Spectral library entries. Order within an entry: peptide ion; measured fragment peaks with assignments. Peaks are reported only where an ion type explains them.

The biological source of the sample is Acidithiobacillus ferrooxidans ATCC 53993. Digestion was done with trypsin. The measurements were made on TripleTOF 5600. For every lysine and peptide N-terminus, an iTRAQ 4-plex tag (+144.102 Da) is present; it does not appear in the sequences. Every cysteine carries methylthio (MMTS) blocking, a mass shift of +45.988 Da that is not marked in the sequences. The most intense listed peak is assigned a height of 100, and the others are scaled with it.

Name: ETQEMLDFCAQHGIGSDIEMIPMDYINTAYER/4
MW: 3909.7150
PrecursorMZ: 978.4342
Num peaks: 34
110.073 6 immonium H
274.153 9 b1
344.126 25 int. PMD
375.199 8 b2
475.262 6 a3
503.255 16 b3
507.185 11 int. PMDY
538.263 6 y4
604.302 7 a4
632.298 43 b4
639.303 7 y5
736.311 6 y6-NH3
753.347 18 y6
763.332 33 b5
866.428 13 y7
876.414 15 b6
973.437 7 b7-H2O
991.443 42 b7
1029.482 36 y8
1138.511 15 b8
1144.502 29 y9
1147.983 7 b19++
1275.546 17 y10
1287.505 9 b9
1354.602 10 y11-H2O
1358.541 9 b10
1372.603 100 y11
1486.617 11 b11
1623.664 7 b12
1680.672 12 b13
1793.770 7 b14
2034.831 6 b17-H2O
2052.823 21 b17
2165.900 6 b18
How sure: very strong, 99%